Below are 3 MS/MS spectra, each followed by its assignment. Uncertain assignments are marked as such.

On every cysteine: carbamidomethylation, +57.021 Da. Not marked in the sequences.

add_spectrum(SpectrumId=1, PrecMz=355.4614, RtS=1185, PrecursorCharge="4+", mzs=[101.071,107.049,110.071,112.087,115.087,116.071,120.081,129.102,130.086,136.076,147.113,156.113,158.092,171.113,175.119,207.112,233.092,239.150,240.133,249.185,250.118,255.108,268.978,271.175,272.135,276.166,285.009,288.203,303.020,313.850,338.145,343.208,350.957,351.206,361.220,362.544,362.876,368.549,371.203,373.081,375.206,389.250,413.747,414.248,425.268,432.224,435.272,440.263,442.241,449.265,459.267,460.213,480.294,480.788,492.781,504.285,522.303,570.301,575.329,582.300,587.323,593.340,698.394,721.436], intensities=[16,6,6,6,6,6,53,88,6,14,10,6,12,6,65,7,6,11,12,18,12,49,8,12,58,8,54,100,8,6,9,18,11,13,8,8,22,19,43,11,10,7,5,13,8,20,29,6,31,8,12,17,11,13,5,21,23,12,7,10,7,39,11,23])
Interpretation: DRVAQKKASFLR
Conf.: 0.99
Precursor error: +0.8 ppm
Bond coverage: 10 of 11
Protein match: Large ribosomal subunit protein uL18 (RPL5, P46777)
Taxon: Homo sapiens
Peaks accounted for: 288.203 [y2], 175.119 [y1], 272.135 [b2], 120.081 [F immonium], 255.108 [b2-NH3], 371.203 [b3], 593.340 [y5], 442.241 [b4], 435.272 [y3], 721.436 [y6], 522.303 [y4], 343.208 [a3], 101.071 [Q immonium], 351.206 [parent-NH3++++], 414.248 [a4], 480.788 [y8-NH3++], 271.175 [y2-NH3], 158.092 [y1-NH3], 570.301 [b5], 350.957 [parent-H2O++++], 698.394 [b6], 480.294 [y8-H2O++], 425.268 [y7++], 449.265 [b8++], 361.220 [y6++], 276.166 [b7+++], 575.329 [y5-H2O], 440.263 [b8-H2O++], 171.113 [int. VA], 112.087 [R-NH3 immonium], 413.747 [b7++], 492.781 [b9++]

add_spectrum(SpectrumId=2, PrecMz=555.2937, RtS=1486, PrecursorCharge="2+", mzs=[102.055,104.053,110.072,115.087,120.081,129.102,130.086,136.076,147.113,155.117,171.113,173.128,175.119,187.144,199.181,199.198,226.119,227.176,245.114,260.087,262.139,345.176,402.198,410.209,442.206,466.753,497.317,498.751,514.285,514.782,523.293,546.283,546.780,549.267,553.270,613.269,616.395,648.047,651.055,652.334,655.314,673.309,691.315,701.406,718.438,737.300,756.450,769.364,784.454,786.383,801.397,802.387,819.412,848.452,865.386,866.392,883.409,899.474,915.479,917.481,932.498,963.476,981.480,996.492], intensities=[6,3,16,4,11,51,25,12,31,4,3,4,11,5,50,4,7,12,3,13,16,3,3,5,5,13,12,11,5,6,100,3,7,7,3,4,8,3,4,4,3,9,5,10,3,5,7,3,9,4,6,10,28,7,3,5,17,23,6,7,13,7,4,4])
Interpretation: LLNRFGM[+15.9949]DK
Conf.: 0.99
Precursor error: +2.6 ppm
Bond coverage: 7 of 8
Protein match: Large ribosomal subunit protein uL18 (RPL5, P46777)
Taxon: Homo sapiens
Peaks accounted for: 523.293 [parent-CH4SO++], 129.102 [y1-H2O], 199.181 [a2], 147.113 [y1], 819.412 [y7-CH4SO], 130.086 [y1-NH3], 899.474 [b8-CH4SO], 883.409 [y7], 262.139 [y2], 466.753 [y8-CH4SO++], 932.498 [y8-CH4SO], 227.176 [b2], 497.317 [b4], 498.751 [y8++], 120.081 [F immonium], 701.406 [b6], 963.476 [b8], 848.452 [b7], 549.267 [y5-CH4SO], 546.780 [parent-NH3++], 866.392 [y7-NH3], 442.206 [y7++], 410.209 [y7-CH4SO++], 996.492 [y8], 613.269 [y5], 104.053 [M immonium], 865.386 [y7-H2O], 345.176 [y3-CH4SO], 546.283 [parent-H2O++], 245.114 [y2-NH3], 402.198 [y4-CH4SO], 769.364 [y6]

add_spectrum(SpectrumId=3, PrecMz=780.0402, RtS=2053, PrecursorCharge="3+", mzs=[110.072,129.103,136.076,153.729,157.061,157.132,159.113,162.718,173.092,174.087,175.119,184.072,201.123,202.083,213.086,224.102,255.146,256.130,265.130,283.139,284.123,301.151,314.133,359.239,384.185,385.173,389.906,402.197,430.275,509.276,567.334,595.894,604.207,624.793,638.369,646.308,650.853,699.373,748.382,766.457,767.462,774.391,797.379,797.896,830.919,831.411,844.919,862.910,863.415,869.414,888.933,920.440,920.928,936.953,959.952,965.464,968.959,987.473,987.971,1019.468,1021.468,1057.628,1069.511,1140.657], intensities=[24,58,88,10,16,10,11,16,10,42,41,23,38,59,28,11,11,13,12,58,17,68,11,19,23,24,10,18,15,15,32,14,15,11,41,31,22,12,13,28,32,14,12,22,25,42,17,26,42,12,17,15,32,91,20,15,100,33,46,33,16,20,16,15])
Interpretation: NSVTPDMM[+15.9949]EEMYKKAHAAIR
Conf.: 0.40
Competing matches: NSVTPDMMEEM[+15.9949]YKKAHAAIR - 0.30; NSVTPDM[+15.9949]MEEMYKKAHAAIR - 0.30
Too few site-determining ions to place the modification firmly.
Protein match: Large ribosomal subunit protein uL18 (RPL5, P46777)
Taxon: Homo sapiens
Peaks accounted for (top candidate): 968.959 [y16++], 936.953 [y16-CH4SO++], 136.076 [Y immonium], 301.151 [b3], 202.083 [b2], 283.139 [b3-H2O], 987.971 [y17-CH4SO++ 13C], 863.415 [y14++ 13C], 174.087 [a2], 175.119 [y1], 638.369 [y6], 201.123 [int. VT], 1019.468 [y17++], 987.473 [y17-CH4SO++], 567.334 [y5], 213.086 [int. PD], 766.457 [y7], 862.910 [y14++], 830.919 [y14-CH4SO++], 110.072 [H immonium], 385.173 [b4-NH3], 384.185 [b4-H2O], 184.072 [b2-H2O], 650.853 [y11-NH3++], 959.952 [y16-H2O++], 1057.628 [y9], 359.239 [y3], 402.197 [b4], 284.123 [b3-NH3], 430.275 [y4], 920.440 [y15++], 314.133 [int. TPD]

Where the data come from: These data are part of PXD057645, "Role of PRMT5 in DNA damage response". The sample material stems from Homo sapiens. The protease here was trypsin. For these measurements the instrument was Orbitrap Exploris 240 and fragmentation was done by HCD.